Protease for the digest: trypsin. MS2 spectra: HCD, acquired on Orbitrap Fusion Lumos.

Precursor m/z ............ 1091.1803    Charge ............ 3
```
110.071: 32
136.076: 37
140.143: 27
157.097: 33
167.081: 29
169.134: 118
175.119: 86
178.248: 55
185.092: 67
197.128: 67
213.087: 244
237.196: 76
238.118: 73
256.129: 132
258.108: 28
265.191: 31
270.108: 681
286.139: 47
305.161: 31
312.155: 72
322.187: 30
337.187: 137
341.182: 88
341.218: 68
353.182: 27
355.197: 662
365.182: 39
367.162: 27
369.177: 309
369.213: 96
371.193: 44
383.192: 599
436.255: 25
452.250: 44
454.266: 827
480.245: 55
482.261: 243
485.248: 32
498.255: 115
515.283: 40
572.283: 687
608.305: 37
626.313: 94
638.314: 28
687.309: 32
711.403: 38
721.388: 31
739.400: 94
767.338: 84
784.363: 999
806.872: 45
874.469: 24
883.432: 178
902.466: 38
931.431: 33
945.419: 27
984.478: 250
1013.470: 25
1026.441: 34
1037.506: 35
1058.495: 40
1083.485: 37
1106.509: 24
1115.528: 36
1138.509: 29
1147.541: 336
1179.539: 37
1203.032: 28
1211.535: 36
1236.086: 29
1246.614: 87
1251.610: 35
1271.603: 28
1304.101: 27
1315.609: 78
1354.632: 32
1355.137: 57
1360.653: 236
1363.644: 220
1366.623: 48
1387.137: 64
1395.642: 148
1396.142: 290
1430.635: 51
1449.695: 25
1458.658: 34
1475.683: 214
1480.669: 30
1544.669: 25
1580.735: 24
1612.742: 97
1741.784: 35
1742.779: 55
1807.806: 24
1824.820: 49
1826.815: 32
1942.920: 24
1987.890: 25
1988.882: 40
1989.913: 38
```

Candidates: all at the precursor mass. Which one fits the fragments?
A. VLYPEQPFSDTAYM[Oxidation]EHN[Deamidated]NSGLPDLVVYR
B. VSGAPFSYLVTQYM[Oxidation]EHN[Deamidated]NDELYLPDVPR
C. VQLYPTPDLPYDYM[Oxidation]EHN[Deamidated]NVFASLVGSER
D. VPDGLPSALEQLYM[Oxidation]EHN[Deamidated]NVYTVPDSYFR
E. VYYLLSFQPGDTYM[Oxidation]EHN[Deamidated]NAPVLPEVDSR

VPDGLPSALEQLYM[Oxidation]EHN[Deamidated]NVYTVPDSYFR, labeled D. b and y ions matched in the spectrum: 2 for A, 3 for B, 3 for C, 23 for D and 4 for E.

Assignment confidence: good
Peaks accounted for: imm. H 110.071, imm. Y 136.076, internal PS-CO 157.097, internal PS-H2O 167.081, a2 169.134, y1 175.119, internal PS 185.092, b2 197.128, internal PD 213.087, internal PSA-H2O 238.118, internal PSA 256.129, internal EQ 258.108, internal PDG 270.108, internal DGL 286.139, y2-NH3 305.161, b3 312.155, y2 322.187, a4 341.182, internal LEQ-H2O 353.182, internal GLPS 355.197, b4 369.177, internal LPSA 369.213, internal LEQ 371.193, internal PDGL 383.192, a5 454.266, internal PDGLP 480.245, b5 482.261, y3 485.248, internal PSALE 498.255, y4 572.283, internal PSALEQ 626.313, y5 687.309, y6-NH3 767.338, y6 784.363, y13 2+ 806.872, y7 883.432, y8 984.478, b18 2+ 1013.470, y16 2+ 1026.441, y18-NH3 2+ 1138.509, y9 1147.541, y19-CH4SO 2+ 1179.539, y19-NH3 2+ 1203.032, y19 2+ 1211.535, b22-NH3 2+ 1236.086, y10 1246.614, y11 1360.653, y23-CH4SO 2+ 1363.644, y23-NH3 2+ 1387.137, y23 2+ 1395.642, y23 2+ isotope 1396.142, y12-NH3 1458.658, y12 1475.683, y13 1612.742, y14 1741.784, y14 isotope 1742.779, y15-CH4SO 1824.820, y16-CH4SO 1987.890, y16-CH4SO isotope 1988.882